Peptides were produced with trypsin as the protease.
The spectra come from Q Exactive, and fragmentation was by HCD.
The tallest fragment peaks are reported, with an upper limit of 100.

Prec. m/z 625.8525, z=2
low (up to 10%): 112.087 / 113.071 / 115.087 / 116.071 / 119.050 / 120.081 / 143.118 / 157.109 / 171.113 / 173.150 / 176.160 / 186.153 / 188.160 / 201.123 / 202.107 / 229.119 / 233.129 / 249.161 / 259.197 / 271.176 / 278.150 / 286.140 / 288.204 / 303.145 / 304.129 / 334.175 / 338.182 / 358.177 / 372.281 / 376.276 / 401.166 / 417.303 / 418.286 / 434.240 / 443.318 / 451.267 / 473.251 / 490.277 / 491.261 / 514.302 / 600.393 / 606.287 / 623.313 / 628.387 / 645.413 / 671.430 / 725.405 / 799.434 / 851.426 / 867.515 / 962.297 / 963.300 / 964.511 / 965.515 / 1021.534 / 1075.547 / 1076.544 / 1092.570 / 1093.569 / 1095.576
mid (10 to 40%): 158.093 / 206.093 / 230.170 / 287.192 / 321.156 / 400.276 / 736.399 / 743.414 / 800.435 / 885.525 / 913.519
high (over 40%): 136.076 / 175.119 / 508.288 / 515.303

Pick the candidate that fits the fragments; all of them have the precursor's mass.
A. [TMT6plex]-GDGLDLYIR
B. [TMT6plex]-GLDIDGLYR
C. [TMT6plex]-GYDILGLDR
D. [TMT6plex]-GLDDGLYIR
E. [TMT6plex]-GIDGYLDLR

Option: B; peptide: [TMT6plex]-GLDIDGLYR. In terms of matched b and y ions, the counts are 6 for A, 15 for B, 3 for C, 10 for D and 8 for E.

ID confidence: 0.99
Fragment annotation: immonium R-NH3 112.087; immonium Y 136.076; int GL-CO 143.118; y1-H2O 157.109; y1-NH3 158.093; int GL 171.113; y1 175.119; int LD-CO 201.123; int LD 229.119; cleaved tag 230.170; a1 259.197; int IDG 286.140; b1 287.192; y2-NH3 321.156; int GLY 334.175; y2 338.182; a2 372.281; b2 400.276; int DIDG 401.166; y3-NH3 434.240; y3 451.267; y4-H2O 490.277; y4-NH3 491.261; y4 508.288; b3 515.303; a4 600.393; y5-NH3 606.287; y5 623.313; b4 628.387; b5-H2O 725.405; y6 736.399; b5 743.414; b6 800.435; y7 851.426; a7 885.525; b7 913.519; y8 964.511; y8 isotope 965.515